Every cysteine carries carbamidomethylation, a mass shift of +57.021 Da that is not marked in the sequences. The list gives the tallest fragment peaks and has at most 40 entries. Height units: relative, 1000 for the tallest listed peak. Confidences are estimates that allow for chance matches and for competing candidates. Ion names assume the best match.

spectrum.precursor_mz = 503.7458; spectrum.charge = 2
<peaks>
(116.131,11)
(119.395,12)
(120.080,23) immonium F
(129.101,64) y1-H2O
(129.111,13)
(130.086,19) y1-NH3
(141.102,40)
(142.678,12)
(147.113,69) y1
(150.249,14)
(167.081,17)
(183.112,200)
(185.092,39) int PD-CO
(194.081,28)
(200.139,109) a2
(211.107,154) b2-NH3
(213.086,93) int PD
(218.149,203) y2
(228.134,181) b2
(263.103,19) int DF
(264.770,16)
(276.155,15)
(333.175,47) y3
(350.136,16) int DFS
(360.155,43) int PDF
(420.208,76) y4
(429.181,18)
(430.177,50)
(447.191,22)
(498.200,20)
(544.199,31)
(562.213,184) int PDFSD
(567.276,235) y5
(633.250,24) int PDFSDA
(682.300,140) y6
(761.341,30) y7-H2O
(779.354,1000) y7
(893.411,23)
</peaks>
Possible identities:
1. LNPDFSDAK (prob. 99%)
Modifications: none
Calculated mass: 1005.4767 Da
Share of listed intensity explained: 84%
Observed mass: 1005.477 Da
Order taken from the database: L1-N2

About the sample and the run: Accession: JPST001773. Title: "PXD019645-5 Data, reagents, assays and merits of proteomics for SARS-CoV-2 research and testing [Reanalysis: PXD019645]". Digestion protease: trypsin. Instrument = Orbitrap Fusion Lumos.